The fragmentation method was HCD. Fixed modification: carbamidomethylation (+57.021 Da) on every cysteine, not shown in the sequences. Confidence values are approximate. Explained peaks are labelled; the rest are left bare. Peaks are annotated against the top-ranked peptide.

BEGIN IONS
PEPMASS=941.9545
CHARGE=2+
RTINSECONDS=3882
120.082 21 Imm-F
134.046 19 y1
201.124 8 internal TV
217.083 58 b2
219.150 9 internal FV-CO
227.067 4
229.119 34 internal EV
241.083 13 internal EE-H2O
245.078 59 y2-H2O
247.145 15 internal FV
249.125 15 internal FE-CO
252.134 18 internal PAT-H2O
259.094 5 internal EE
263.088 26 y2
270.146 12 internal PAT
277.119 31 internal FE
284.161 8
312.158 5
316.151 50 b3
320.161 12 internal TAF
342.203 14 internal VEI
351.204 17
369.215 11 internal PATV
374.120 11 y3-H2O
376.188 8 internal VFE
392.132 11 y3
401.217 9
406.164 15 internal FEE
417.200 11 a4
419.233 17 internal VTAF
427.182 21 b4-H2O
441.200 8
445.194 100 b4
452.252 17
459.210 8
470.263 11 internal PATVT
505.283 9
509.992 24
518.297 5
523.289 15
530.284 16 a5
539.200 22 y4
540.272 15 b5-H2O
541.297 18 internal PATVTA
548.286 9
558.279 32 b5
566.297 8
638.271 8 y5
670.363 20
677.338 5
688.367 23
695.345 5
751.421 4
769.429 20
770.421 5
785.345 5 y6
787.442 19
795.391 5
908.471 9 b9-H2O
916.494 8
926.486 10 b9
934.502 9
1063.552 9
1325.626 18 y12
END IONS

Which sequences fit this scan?
SEVEIPATVTAFVFEED (very high, 99%)

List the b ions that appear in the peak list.
b2, b3, b4, b5 and b9.

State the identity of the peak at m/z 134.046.
Identity of m/z 134.046: y1 - the last residue (D), charge 1+.

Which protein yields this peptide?
Beta-adducin (ADD2, P35612), residues 396 to 412.